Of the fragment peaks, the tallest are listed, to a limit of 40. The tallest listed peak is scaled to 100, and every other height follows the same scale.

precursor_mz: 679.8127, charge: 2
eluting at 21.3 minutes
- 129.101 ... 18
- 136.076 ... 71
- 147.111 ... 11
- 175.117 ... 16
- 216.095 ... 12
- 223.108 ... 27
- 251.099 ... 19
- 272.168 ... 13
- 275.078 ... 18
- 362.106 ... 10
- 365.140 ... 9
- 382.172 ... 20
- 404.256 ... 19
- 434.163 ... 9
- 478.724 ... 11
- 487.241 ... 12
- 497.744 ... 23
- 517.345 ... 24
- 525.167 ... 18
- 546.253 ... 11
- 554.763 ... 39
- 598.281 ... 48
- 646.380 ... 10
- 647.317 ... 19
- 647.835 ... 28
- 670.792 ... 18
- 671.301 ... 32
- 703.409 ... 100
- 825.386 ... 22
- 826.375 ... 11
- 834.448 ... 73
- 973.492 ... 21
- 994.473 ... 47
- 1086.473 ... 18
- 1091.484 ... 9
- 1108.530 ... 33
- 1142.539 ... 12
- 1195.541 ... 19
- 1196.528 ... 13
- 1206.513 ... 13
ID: YSNC(cam)MGEITRK, 99%
Modified residues: carbamidomethylation on C4
Elemental formula: C55H91N17O19S2
Theoretical neutral mass: 1357.6119 Da
Mass error: -0.7 ppm
Share of listed intensity explained: 73%
Backbone bonds with an ion: 9 of 10
Annotation: y6 = 703.409; y7 = 834.448; Imm-Y = 136.076; y10++ = 598.281; y8 = 994.473; y9++ = 554.763; y9 = 1108.530; prec-NH3++ = 671.301; a2 = 223.108; y4 = 517.345; y8++ = 497.744; y10 = 1195.541; y3 = 404.256; b2 = 251.099; int. NC(cam) = 275.078; prec-H2O++ = 670.792; y1-H2O = 129.101; b4 = 525.167; y9-NH3++ = 546.253; y1 = 147.111; y5 = 646.380; y9-NH3 = 1091.484; b3 = 365.140

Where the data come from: The sample: run type: standard. Peptides were fragmented with HCD. Sample: chemically synthesised peptides.